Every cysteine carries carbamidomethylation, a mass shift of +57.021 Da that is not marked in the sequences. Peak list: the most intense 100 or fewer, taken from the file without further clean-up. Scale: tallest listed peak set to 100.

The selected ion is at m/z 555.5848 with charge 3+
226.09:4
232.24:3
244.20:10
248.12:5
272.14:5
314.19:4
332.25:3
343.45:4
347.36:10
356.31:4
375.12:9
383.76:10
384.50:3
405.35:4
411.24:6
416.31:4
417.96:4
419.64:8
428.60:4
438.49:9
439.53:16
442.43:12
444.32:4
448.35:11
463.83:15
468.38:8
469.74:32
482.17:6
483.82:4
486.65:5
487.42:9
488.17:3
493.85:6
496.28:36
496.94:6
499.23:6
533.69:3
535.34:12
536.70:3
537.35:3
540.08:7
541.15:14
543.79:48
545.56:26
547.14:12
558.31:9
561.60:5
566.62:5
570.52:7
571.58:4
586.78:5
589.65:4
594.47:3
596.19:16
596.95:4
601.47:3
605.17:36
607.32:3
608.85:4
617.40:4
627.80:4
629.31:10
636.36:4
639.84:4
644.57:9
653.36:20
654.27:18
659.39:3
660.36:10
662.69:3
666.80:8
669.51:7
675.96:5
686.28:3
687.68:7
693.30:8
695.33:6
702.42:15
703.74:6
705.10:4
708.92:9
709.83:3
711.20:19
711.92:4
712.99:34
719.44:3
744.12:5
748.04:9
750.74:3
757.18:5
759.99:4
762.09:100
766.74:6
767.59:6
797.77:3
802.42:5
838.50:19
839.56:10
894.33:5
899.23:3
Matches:
  AASEDS[Phospho]EEPVKPPTK (98%)
Modifications: phosphorylation on S6
Error: -1.0 ppm
Share of listed intensity explained: 25%
Cleavages seen: 6 of 14
Marked peaks: 248.12: y2; 442.43: y4; 383.76: y7²⁺; 448.35: y8²⁺; 596.19: y10²⁺; 762.09: y13²⁺; 899.23: b8; 605.17: y11-H3PO4²⁺; 712.99: y13-H3PO4²⁺; 660.36: b13-H3PO4²⁺

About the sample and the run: The sample: organism: Chlamydomonas reinhardtii; material: cells; genotype: tar1-1 mutant; medium: photoautotrophic, nitrogen-deficient, air with 5% CO2. Digest: trypsin. Data acquired on LTQ Orbitrap. Fragments were measured at unit resolution, so match them within 0.5 m/z.